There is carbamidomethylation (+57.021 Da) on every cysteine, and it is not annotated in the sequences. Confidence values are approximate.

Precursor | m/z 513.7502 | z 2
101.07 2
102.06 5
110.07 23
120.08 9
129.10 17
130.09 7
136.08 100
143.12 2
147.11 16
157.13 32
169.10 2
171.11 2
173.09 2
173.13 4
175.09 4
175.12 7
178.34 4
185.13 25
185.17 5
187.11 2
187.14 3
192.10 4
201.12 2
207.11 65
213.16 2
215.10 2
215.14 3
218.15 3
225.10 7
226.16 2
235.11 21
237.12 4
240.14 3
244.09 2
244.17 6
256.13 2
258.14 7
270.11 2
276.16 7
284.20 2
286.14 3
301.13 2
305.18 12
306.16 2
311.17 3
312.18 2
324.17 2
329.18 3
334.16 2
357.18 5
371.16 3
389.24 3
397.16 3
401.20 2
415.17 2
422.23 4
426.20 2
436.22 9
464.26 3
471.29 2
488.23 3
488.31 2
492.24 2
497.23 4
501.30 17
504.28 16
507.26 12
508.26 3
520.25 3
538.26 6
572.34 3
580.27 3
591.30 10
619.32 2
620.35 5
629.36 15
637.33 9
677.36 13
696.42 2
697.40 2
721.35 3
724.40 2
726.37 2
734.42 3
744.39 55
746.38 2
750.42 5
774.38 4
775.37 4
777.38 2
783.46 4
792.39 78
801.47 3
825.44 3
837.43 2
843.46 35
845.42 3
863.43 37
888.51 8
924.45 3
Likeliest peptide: YADGLAMSAK
Certainty: 99%
PTMs: none
Formula: C44H71N11O15S
Calculated monoisotopic mass: 1025.4852 Da
Precursor mass error: +0.6 ppm
Share of listed intensity explained: 48%
Protein match: Tryptophanase (tnaA, Q9KN05)
Measured neutral mass: 1025.486 Da
Order taken from the database: none
Peak assignments: 147.11 (y1) | 218.15 (y2) | 305.18 (y3) | 436.22 (y4) | 507.26 (y5) | 620.35 (y6) | 677.36 (y7) | 792.39 (y8) | 863.43 (y9) | 235.11 (b2) | 129.10 (y1-H2O) | 130.09 (y1-NH3) | 201.12 (y2-NH3) | 774.38 (y8-H2O) | 845.42 (y9-H2O) | 207.11 (a2) | 143.12 (GL-CO internal) | 171.11 (GL internal) | 244.09 (ADG internal) | 286.14 (DGL internal) | 357.18 (ADGL internal) | 136.08 (Y immonium)
Probably mixed in: ALVDGAPASVK/2 at m/z 514.29, with 185.13 (b2) | 501.30 (y5) | 572.34 (y6) | 629.36 (y7) | 744.39 (y8) | 843.46 (y9)

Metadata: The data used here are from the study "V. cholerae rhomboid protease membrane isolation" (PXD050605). Origin (species): Vibrio cholerae O1 biovar El Tor str. N16961. The sample was digested using trypsin. Run on Orbitrap Fusion Lumos.